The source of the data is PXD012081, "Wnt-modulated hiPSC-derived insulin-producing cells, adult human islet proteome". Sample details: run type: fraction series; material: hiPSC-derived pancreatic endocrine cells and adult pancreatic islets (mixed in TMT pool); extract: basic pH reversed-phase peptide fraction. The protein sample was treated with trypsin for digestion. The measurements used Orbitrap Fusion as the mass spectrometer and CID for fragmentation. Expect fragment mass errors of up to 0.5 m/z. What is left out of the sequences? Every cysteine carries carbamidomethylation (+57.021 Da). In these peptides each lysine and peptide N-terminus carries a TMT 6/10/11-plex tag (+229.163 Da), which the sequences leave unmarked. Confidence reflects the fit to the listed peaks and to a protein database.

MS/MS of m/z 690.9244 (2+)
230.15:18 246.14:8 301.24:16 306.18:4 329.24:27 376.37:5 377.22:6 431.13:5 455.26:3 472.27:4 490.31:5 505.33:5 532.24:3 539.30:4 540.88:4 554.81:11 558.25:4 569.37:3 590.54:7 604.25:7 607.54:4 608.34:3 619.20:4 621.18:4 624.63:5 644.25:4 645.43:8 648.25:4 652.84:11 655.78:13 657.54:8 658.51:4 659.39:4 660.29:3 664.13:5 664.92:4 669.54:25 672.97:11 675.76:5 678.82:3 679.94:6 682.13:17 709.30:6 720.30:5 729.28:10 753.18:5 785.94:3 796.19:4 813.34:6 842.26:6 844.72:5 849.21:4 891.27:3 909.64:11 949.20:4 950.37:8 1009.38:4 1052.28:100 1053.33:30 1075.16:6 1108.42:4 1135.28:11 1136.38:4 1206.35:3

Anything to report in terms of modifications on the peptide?
None to report.

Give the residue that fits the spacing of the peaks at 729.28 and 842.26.
The difference is 112.98, which corresponds to leucine or isoleucine (L/I), residue mass 113.08.

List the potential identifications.
* VPLIGSLPEAR | 0.99

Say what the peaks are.
y2 246.14, y4 472.27, y7 729.28, y8 842.26, y10 1052.28, b1 329.24, b3 539.30, b5 709.30, b7 909.64, a1 301.24, prec-H2O(2+) 682.13, y10 M+1 1053.33

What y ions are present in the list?
y2, y4, y7, y8 and y10.

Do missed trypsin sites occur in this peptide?
No missed cleavages.

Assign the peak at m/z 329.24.
m/z 329.24 is identified as b1, representing the first residue (V), charge 1+.